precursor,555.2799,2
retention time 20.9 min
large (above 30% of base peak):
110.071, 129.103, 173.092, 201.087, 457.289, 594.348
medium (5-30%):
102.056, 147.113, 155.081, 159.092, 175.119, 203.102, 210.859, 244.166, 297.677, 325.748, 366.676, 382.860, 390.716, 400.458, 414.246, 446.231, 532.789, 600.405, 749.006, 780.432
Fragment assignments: 147.113: y1 | 244.166: y2 | 457.289: y4 | 594.348: y5 | 297.677: y5²⁺ | 780.432: y6 | 390.716: y6²⁺ | 201.087: b2 | 129.103: y1-H2O | 446.231: y7-H2O²⁺ | 173.092: a2 | 102.056: imm E | 110.071: imm H | 159.092: imm W
Best candidate: AEEWHGRPK 0.99
Chemical formula: C49H72N16O14 | Intensity explained: 76% | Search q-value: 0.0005 | Species: Homo sapiens | Residues the ladder does not order: A1-E2, G6-R7

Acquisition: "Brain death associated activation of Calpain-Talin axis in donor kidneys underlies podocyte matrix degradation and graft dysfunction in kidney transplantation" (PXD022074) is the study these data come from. Biological source: Homo sapiens. Conditions of this sample: run type: fraction series; material: kidney cortex biopsy, pooled; fraction: gel slice 11. Enzyme: trypsin. The instrument was Q Exactive HF.